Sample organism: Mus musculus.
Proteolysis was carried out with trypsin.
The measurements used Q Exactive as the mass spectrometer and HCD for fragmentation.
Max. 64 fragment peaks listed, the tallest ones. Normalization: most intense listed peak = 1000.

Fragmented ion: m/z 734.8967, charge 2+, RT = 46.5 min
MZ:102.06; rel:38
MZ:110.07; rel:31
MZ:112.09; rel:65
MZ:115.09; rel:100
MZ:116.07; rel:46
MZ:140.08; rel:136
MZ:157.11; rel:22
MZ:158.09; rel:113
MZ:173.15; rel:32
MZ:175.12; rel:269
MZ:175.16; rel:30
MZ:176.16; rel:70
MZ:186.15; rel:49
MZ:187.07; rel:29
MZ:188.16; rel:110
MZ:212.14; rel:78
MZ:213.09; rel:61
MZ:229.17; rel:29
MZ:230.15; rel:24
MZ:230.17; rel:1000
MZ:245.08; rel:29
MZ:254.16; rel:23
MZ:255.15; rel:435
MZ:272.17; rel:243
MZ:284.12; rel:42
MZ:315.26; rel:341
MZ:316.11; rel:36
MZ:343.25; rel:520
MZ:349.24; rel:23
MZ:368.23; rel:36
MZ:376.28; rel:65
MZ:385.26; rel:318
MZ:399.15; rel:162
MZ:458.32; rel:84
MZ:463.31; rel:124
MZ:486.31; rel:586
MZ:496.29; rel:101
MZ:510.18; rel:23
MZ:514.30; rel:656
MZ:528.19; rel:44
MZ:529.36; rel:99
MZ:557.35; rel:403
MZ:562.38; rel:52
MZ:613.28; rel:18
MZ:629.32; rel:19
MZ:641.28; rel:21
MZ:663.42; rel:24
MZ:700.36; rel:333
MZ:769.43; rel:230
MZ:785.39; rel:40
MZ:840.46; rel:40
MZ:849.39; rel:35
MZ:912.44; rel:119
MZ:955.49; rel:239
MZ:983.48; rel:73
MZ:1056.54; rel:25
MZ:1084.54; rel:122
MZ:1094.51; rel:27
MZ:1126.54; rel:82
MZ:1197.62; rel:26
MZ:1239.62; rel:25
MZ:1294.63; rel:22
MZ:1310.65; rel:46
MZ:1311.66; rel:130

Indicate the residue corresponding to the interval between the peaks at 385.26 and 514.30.
The spacing comes out at 129.04. That corresponds to glutamate (E), residue mass 129.04.

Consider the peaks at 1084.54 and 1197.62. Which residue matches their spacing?
The gap comes to 113.08. The residue that fits is leucine or isoleucine (L/I), residue mass 113.08.

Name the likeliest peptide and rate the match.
{"(tmt)-LE(me)APDADELPR": "90%"}

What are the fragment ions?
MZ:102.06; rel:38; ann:imm E
MZ:110.07; rel:31; ann:?
MZ:112.09; rel:65; ann:imm R-NH3
MZ:115.09; rel:100; ann:?
MZ:116.07; rel:46; ann:?
MZ:140.08; rel:136; ann:?
MZ:157.11; rel:22; ann:y1-H2O+
MZ:158.09; rel:113; ann:y1-NH3+
MZ:173.15; rel:32; ann:?
MZ:175.12; rel:269; ann:y1+
MZ:175.16; rel:30; ann:?
MZ:176.16; rel:70; ann:?
MZ:186.15; rel:49; ann:?
MZ:187.07; rel:29; ann:internal DA
MZ:188.16; rel:110; ann:?
MZ:212.14; rel:78; ann:?
MZ:213.09; rel:61; ann:internal PD
MZ:229.17; rel:29; ann:?
MZ:230.15; rel:24; ann:?
MZ:230.17; rel:1000; ann:cleaved tag
MZ:245.08; rel:29; ann:internal DE
MZ:254.16; rel:23; ann:y2-H2O+
MZ:255.15; rel:435; ann:y2-NH3+
MZ:272.17; rel:243; ann:y2+
MZ:284.12; rel:42; ann:internal APD
MZ:315.26; rel:341; ann:a1+
MZ:316.11; rel:36; ann:internal ADE
MZ:343.25; rel:520; ann:b1+
MZ:349.24; rel:23; ann:?
MZ:368.23; rel:36; ann:y3-NH3+
MZ:376.28; rel:65; ann:?
MZ:385.26; rel:318; ann:y3+
MZ:399.15; rel:162; ann:internal PDAD
MZ:458.32; rel:84; ann:a2+
MZ:463.31; rel:124; ann:?
MZ:486.31; rel:586; ann:b2+
MZ:496.29; rel:101; ann:y4-H2O+
MZ:510.18; rel:23; ann:?
MZ:514.30; rel:656; ann:y4+
MZ:528.19; rel:44; ann:internal PDADE
MZ:529.36; rel:99; ann:a3+
MZ:557.35; rel:403; ann:b3+
MZ:562.38; rel:52; ann:?
MZ:613.28; rel:18; ann:?
MZ:629.32; rel:19; ann:y5+
MZ:641.28; rel:21; ann:internal PDADEL
MZ:663.42; rel:24; ann:?
MZ:700.36; rel:333; ann:y6+
MZ:769.43; rel:230; ann:b5+
MZ:785.39; rel:40; ann:?
MZ:840.46; rel:40; ann:b6+
MZ:849.39; rel:35; ann:?
MZ:912.44; rel:119; ann:y8+
MZ:955.49; rel:239; ann:b7+
MZ:983.48; rel:73; ann:y9+
MZ:1056.54; rel:25; ann:a8+
MZ:1084.54; rel:122; ann:b8+
MZ:1094.51; rel:27; ann:?
MZ:1126.54; rel:82; ann:y10+
MZ:1197.62; rel:26; ann:b9+
MZ:1239.62; rel:25; ann:?
MZ:1294.63; rel:22; ann:?
MZ:1310.65; rel:46; ann:?
MZ:1311.66; rel:130; ann:?

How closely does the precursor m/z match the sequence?
Compared with the calculated m/z (734.8959), the error amounts to +1.1 ppm.

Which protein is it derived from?
Aconitate hydratase, mitochondrial (Aco2, Q99KI0), residues 524 to 534.